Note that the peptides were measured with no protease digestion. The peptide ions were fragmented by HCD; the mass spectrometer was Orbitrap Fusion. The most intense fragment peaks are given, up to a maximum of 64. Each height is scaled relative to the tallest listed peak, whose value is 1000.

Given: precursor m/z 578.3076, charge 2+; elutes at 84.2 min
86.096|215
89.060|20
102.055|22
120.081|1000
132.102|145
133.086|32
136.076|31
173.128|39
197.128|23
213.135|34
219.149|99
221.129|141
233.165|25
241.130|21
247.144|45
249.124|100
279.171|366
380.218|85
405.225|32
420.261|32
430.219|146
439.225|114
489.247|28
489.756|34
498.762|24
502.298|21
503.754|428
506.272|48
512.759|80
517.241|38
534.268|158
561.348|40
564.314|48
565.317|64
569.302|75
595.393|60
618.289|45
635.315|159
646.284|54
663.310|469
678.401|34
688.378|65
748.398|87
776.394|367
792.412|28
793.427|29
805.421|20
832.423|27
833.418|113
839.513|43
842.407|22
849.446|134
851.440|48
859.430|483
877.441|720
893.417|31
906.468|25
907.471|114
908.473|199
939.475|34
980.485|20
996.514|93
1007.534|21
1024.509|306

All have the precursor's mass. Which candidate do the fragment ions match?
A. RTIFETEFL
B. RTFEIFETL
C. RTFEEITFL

RTFEEITFL, labeled C.

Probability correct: 99%
Assignments: [(86.10, "imm L/I"), (102.06, "imm E"), (120.08, "imm F"), (132.10, "y1"), (221.13, "TF-CO internal"), (241.13, "b2-NH3"), (249.12, "TF internal"), (279.17, "y2"), (380.22, "y3"), (405.23, "b3"), (430.22, "b7-H2O(2+)"), (439.23, "b7(2+)"), (503.75, "b8-H2O(2+)"), (506.27, "a4"), (512.76, "b8(2+)"), (517.24, "b4-NH3"), (534.27, "b4"), (569.30, "prec-H2O(2+)"), (635.32, "a5"), (646.28, "b5-NH3"), (663.31, "b5"), (748.40, "a6"), (776.39, "b6"), (849.45, "a7"), (859.43, "b7-H2O"), (877.44, "b7"), (996.51, "a8"), (1024.51, "b8")]